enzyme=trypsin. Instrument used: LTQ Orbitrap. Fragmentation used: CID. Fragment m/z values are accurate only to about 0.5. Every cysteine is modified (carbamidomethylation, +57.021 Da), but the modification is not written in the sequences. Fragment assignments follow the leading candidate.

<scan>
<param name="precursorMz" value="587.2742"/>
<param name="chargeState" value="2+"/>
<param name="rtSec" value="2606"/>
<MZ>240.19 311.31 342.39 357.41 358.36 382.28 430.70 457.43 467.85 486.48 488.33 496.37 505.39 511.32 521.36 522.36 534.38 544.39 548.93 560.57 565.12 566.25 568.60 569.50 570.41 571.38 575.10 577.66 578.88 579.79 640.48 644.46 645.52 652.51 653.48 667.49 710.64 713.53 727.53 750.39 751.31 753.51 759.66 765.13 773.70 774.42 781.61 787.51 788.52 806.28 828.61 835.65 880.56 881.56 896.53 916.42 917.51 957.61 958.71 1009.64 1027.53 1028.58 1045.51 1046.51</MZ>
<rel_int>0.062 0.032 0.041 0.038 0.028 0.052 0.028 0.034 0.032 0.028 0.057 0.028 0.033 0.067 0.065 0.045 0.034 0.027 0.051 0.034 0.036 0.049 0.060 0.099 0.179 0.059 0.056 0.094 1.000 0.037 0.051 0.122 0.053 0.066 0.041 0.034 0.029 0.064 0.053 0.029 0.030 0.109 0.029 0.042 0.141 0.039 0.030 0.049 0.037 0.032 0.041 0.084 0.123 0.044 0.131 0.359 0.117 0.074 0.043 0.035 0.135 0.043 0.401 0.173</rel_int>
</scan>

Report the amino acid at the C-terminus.
Residue: lysine (K).

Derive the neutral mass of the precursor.
Result 1172.534 Da; calc: (m/z − 1.00728) × 2.

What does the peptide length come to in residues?
The peptide is 9 residues long.

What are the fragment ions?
[(521.36, "y(4)"), (753.51, "y(6)"), (916.42, "y(7)"), (1045.51, "y(8)"), (522.36, "b(4)"), (896.53, "b(7)"), (1027.53, "b(8)"), (240.19, "b(2)-H2O"), (917.51, "y(7) iso1"), (1046.51, "y(8) iso1")]

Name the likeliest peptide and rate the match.
1) KEYTMGWMK | 99%

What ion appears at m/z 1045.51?
m/z 1045.51 is identified as y(8), representing the last 8 residues (EYTMGWMK), charge 1+.

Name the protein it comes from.
NAD-dependent protein deacetylase sirtuin-2 (Sirt2, Q8VDQ8), residues 202 to 210.

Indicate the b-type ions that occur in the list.
b4, b7 and b8.